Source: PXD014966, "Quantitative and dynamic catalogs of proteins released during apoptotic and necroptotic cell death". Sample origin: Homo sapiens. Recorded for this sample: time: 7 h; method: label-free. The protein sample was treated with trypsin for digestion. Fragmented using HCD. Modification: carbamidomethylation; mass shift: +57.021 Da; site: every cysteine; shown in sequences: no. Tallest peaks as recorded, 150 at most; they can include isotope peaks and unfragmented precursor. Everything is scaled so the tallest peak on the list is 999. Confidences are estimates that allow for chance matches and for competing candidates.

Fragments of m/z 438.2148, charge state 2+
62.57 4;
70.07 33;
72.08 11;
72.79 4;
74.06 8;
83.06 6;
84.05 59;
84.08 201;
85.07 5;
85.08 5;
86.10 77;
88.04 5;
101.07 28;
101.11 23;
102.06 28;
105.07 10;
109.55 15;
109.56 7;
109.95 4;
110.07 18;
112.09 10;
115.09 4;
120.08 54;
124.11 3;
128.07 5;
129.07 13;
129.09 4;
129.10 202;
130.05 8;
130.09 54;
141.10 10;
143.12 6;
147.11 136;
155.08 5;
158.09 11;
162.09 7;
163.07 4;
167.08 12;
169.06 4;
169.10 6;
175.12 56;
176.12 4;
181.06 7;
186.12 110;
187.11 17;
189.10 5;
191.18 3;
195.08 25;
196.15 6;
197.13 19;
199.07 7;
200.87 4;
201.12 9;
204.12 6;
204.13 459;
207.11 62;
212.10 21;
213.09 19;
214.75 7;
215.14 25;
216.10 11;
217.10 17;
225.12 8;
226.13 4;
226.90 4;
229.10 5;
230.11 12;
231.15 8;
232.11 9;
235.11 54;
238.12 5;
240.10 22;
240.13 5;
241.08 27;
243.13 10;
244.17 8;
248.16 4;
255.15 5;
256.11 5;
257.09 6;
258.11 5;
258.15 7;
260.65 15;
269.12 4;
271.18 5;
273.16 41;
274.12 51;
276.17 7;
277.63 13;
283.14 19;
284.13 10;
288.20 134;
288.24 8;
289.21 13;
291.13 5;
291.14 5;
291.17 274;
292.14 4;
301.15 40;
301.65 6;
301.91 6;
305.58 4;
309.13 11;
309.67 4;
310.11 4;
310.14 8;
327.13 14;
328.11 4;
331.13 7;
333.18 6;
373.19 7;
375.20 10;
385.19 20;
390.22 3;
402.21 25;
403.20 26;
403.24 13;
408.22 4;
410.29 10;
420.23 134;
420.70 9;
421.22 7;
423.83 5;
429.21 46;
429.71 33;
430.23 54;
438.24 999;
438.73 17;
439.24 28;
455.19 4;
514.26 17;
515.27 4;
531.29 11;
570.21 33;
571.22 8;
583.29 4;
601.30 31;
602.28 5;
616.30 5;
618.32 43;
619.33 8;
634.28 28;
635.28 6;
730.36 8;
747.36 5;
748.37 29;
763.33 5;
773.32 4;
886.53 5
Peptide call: QESQDLR, 99%
Formula: C34H58N12O15
Monoisotopic mass: 874.4145 Da
Mass error: +0.7 ppm
Matched intensity: 17%
Backbone bonds with an ion: 5 of 6
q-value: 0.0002
Species: Homo sapiens
What each peak is: 175.12 y1, 288.20 y2, 531.29 y4, 618.32 y5, 309.67 y5²⁺, 747.36 y6, 258.11 b2, 158.09 y1-NH3, 271.18 y2-NH3, 514.26 y4-NH3, 601.30 y5-NH3, 301.15 y5-NH3²⁺, 240.10 b2-H2O, 241.08 b2-NH3, 327.13 b3-H2O, 328.11 b3-NH3, 455.19 b4-H2O, 570.21 b5-H2O, 101.07 a1, 230.11 a2, 429.21 parent-H2O²⁺, 84.05 Imm-E-H2O, 86.10 Imm-L/I, 88.04 Imm-D, 102.06 Imm-E, 112.09 Imm-R-NH3, 176.12 y1 isotope, 289.21 y2 isotope, 301.65 y5-NH3²⁺ isotope, 429.71 parent-H2O²⁺ isotope, 571.22 b5-H2O isotope, 619.33 y5 isotope